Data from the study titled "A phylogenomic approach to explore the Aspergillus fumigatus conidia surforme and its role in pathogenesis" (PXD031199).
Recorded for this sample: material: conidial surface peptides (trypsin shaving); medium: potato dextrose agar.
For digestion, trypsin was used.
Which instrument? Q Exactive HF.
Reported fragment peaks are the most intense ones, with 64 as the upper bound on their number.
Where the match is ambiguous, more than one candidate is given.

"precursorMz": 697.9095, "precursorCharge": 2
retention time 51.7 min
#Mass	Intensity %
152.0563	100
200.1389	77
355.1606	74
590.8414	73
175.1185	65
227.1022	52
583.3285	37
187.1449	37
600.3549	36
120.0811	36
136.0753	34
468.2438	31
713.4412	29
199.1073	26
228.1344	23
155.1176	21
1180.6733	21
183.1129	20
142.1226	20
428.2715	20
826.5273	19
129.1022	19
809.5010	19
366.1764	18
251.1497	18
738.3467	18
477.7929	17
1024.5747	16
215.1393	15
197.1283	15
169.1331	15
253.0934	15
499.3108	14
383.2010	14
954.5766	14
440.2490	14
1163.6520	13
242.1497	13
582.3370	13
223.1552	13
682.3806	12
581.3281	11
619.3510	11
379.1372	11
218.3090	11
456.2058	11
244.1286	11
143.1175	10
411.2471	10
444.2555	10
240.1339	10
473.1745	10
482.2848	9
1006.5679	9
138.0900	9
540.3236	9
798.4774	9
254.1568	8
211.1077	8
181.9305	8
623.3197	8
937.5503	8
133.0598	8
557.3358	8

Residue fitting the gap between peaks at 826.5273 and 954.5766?
The gap is 128.0493, which matches glutamine (Q), residue mass 128.0586.

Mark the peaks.
175.12 is y1, 428.27 is y3, 499.31 is y4, 600.35 is y5, 713.44 is y6, 826.53 is y7, 954.58 is y8, 477.79 is y8^2, 1180.67 is y10, 590.84 is y10^2, 215.14 is b2, 682.38 is b6, 411.25 is y3-NH3, 482.28 is y4-NH3, 582.34 is y5-H2O, 583.33 is y5-NH3, 809.50 is y7-NH3, 937.55 is y8-NH3, 1163.65 is y10-NH3, 197.13 is b2-H2O, 187.14 is a2, 355.16 is internal PEQ, 456.21 is internal TPEQ, 468.24 is internal PEQL, 581.33 is internal PEQLI

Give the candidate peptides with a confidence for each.
LTPEQLITAPRR (confidence 99%)